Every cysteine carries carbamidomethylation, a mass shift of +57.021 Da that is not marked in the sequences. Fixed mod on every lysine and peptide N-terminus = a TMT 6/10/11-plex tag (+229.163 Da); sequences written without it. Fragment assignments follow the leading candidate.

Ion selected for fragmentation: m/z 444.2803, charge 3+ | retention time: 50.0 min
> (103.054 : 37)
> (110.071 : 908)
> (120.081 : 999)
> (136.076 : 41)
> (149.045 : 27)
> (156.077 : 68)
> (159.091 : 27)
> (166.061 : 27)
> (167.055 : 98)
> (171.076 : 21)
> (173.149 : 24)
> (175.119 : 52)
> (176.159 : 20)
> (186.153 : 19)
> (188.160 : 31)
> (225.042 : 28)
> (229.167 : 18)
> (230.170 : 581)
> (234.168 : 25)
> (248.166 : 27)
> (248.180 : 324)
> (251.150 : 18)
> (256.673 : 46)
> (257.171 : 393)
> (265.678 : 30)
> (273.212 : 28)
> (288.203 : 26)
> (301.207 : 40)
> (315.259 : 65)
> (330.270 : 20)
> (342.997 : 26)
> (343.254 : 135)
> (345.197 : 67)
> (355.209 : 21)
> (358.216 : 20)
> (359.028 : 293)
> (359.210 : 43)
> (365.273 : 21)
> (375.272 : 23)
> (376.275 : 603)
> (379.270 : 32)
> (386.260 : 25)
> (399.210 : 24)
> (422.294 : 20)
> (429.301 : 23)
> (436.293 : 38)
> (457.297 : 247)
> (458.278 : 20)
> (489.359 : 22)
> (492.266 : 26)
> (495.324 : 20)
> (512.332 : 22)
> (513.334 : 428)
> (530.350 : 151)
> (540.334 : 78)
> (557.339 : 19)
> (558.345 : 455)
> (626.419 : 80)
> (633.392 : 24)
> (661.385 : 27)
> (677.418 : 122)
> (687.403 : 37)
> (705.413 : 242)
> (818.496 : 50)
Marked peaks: 376.275: y1 | 513.334: y2 | 257.171: y2 2+ | 626.419: y3 | 343.254: b1 | 457.297: b2 | 558.345: b3 | 705.413: b4 | 818.496: b5 | 495.324: y2-H2O | 540.334: b3-H2O | 687.403: b4-H2O | 315.259: a1 | 429.301: a2 | 530.350: a3 | 677.418: a4 | 251.150: internal-IH | 110.071: imm(H) | 120.081: imm(F) | 230.170: tag ion
Peptide call: INTFIHK [90%] / LNTFLHK [5%]
Chemical formula: C57[13C]8H105N13[15N]2O14
Mass error: +1.2 ppm
Intensity explained: 75%
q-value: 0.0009
Neutral mass: 1329.819 Da
Residues whose order the peaks leave open: none

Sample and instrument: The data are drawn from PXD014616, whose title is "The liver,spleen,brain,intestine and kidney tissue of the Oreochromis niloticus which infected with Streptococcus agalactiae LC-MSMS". The sample originates from Oreochromis niloticus niloticus. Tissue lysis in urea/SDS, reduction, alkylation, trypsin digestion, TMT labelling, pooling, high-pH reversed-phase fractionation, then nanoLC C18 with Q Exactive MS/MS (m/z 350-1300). Conditions of this sample: fraction: 10. Digestion of the proteins employed trypsin. Precursors were fragmented using HCD; instrument: Q Exactive.